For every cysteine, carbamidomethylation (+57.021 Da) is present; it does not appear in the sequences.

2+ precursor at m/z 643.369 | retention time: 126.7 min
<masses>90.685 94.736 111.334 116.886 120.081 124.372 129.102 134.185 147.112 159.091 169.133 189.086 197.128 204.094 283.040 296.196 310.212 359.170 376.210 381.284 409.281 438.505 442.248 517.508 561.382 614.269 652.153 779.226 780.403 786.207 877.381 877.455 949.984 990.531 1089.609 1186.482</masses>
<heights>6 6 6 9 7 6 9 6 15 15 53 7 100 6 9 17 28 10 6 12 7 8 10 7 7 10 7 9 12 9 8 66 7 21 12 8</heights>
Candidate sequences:
1. VPVLPNFSWVK 0.99
Modified residues: none
Elemental formula: C64H96N14O14
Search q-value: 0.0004
Protein match: Arginase (ARG1, A0A671WQ21)
Position in protein: 177-187
Protein's organism: Sparus aurata
Precursor neutral mass: 1284.723 Da
Assignments: y1 (147.112); y6 (780.403); y7 (877.455); y8 (990.531); y9 (1089.609); b2 (197.128); b3 (296.196); b4 (409.281); y1-H2O (129.102); a2 (169.133); a4 (381.284); int. PVL (310.212); int. PNF (359.170); immonium F (120.081); immonium W (159.091)

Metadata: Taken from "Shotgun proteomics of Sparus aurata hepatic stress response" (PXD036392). The material is from Sparus aurata. Recorded for this sample: material: liver; trial: net handling; time: 45 days. Digest: trypsin. For these measurements the instrument was Q Exactive.